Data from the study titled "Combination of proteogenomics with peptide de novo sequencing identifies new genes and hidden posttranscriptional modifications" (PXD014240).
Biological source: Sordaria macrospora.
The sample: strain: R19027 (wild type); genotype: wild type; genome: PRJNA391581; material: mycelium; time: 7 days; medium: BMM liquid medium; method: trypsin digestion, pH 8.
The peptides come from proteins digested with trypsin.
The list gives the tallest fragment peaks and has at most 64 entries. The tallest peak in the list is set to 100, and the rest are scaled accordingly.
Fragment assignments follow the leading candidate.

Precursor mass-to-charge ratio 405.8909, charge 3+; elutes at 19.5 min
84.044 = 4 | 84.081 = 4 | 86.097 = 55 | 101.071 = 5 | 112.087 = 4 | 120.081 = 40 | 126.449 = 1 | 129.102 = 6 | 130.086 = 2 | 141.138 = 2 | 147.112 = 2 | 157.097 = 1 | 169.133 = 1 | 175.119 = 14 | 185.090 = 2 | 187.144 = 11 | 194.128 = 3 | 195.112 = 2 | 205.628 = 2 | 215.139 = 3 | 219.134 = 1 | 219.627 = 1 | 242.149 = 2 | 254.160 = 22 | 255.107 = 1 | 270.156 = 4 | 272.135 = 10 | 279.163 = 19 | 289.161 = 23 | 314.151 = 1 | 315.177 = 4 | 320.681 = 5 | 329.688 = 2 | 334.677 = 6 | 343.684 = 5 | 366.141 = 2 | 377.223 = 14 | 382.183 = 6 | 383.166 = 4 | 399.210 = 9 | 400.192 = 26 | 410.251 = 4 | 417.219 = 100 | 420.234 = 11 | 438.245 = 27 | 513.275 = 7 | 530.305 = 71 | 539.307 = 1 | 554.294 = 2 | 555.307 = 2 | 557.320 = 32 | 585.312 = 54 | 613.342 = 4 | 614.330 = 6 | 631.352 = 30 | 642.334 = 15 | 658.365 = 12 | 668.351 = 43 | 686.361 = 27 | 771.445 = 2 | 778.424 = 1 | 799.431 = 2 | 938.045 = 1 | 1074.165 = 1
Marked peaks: imm(Q-NH3) (84.044), imm(L/I) (86.097), imm(Q) (101.071), imm(R-NH3) (112.087), imm(F) (120.081), int PS-CO (157.097), y1 (175.119), int PS (185.090), int TL-CO (187.144), int TL (215.139), b4++ (219.627), int LQ (242.149), b2 (254.160), y2-NH3 (272.135), y2 (289.161), b6-H2O++ (334.677), b6++ (343.684), y3-H2O (399.210), y3-NH3 (400.192), a4 (410.251), y3 (417.219), b4-H2O (420.234), b4 (438.245), y4-NH3 (513.275), y4 (530.305), a5 (557.320), b5 (585.312), y5-H2O (613.342), y5-NH3 (614.330), y5 (631.352), a6 (658.365), b6-H2O (668.351), b6 (686.361), y6 (778.424)
Match: PRPSFTLQNR, 0.99
Modifications: none | Chemical formula: C53H86N18O15 | Calculated mass: 1214.6520 Da | Precursor error: -0.9 ppm | Matched intensity: 85% | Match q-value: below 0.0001 | Residues whose order the peaks leave open: P1-R2, P3-S4